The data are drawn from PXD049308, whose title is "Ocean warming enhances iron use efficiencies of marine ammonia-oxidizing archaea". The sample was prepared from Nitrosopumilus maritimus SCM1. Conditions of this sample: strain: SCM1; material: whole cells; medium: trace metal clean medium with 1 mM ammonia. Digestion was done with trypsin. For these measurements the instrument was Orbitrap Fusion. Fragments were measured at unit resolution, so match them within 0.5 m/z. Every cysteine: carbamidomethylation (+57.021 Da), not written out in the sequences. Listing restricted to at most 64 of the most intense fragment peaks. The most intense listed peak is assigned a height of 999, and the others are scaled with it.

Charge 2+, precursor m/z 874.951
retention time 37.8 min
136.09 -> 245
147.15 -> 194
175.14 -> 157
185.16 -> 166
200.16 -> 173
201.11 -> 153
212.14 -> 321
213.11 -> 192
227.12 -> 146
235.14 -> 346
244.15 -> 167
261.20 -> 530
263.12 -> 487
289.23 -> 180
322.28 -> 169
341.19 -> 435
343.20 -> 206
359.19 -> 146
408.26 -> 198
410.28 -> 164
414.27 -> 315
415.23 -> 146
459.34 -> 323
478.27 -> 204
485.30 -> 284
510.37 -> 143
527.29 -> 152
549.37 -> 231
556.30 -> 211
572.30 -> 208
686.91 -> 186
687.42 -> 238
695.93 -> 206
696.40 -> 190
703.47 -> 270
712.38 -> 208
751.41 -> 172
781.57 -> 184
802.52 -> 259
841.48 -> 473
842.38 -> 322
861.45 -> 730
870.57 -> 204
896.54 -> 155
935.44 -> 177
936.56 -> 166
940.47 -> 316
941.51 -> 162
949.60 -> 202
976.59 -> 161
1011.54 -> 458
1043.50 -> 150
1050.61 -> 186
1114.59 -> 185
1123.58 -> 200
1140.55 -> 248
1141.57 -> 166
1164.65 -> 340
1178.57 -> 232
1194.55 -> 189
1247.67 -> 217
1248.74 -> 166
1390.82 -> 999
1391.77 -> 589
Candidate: ETQPENTFVMIGIAAK
Probability correct: 99%
PTMs: none; Formula: C77H125N19O25S; Theoretical neutral mass: 1747.8815 Da; Bond coverage: 10 of 15; Source protein: DUF4352 domain-containing protein (Nmar_0789, A9A5H4); Location: 60-75; Observed mass: 1747.887 Da; Order not shown by the fragments: E1-Q3, P4-E5, G12-I13
Assigned peaks:
y13	1390.82
y13 isotope	1391.77
b3-H2O	341.19
y11	1164.65
y5	459.34
y7	703.47
y8	802.52
y6	572.30
y13++	695.93
y9	949.60
y1	147.15
y10	1050.61
y3	289.23
y2-H2O	200.16
b3	359.19